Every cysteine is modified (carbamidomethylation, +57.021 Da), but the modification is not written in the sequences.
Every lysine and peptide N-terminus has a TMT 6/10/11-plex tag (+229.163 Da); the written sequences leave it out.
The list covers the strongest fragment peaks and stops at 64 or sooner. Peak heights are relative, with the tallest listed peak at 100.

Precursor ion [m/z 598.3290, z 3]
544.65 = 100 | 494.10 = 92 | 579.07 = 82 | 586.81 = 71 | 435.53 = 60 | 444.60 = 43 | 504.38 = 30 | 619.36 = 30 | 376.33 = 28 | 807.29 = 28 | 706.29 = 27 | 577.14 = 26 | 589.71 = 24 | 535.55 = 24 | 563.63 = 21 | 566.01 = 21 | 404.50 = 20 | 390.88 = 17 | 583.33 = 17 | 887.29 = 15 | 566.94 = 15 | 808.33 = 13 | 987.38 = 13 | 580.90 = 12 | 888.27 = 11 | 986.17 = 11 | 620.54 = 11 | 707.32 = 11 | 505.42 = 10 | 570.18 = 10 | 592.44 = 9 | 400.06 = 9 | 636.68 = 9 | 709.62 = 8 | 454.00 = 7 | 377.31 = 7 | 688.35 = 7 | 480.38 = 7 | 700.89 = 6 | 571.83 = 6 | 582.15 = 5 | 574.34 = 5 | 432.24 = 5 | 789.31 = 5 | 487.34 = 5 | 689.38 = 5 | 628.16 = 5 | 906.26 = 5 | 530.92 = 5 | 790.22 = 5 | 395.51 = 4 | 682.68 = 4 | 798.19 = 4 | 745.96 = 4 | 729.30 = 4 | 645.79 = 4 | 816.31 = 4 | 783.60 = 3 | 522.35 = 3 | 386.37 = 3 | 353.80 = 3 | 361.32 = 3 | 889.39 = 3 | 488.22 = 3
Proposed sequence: ETPATSAVTSDQK
ID confidence: 0.99
Chemical formula: C70[13C]8H131N17[15N]2O28; Calculated mass: 1791.9620 Da; Share of listed intensity explained: 62%; Taxon: Homo sapiens; Precursor neutral mass: 1791.965 Da; Order not shown by the fragments: E1-A4
Fragment assignments:
- 376.33: y1
- 377.31: y1 isotope
- 432.24: a2
- 435.53: b7-H2O^2+
- 444.60: b7^2+
- 454.00: y6^2+
- 494.10: b8^2+
- 504.38: y2
- 505.42: y2 isotope
- 544.65: b9^2+
- 579.07: b10-H2O^2+
- 583.33: y9^2+
- 592.44: p-H2O^3+
- 619.36: y3
- 620.54: y3 isotope
- 628.16: b4
- 688.35: y4-H2O
- 706.29: y4
- 707.32: y4 isotope
- 709.62: b12^2+ or y12-NH3^2+
- 729.30: b5
- 789.31: y5-H2O
- 807.29: y5
- 808.33: y5 isotope
- 816.31: b6
- 887.29: b7

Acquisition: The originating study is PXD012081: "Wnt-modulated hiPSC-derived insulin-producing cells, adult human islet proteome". organism=Homo sapiens. For digestion, trypsin was used. Fragmentation by CID; spectra measured on Orbitrap Fusion. Fragments were measured at unit resolution, so match them within 0.5 m/z.